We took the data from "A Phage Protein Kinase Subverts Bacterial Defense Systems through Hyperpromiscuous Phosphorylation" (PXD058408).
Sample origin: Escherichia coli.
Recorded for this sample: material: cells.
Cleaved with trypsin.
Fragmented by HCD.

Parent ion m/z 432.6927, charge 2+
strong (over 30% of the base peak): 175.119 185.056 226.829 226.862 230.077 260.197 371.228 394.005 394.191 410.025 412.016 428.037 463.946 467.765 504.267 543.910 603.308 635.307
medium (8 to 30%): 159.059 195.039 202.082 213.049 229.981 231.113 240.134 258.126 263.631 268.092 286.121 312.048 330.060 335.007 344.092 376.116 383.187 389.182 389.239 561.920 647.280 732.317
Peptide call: DNMDELK
ID confidence: near certain, 99%
Monoisotopic mass: 863.3695 Da
Explained intensity: 29%
Bond coverage: 4 of 6
Protein: Putative peroxiredoxin bcp (bcp, P0AE54)
Location: 55-61
Observed mass: 863.371 Da
Fragment ions:
a2 202.082
b2-NH3 213.049
b2 230.077
y2 260.197
b3-NH3 344.092
y3-H2O 371.228
internal MDE 376.116
y3 389.239
y4 504.267
y5 635.307
y6-NH3 732.317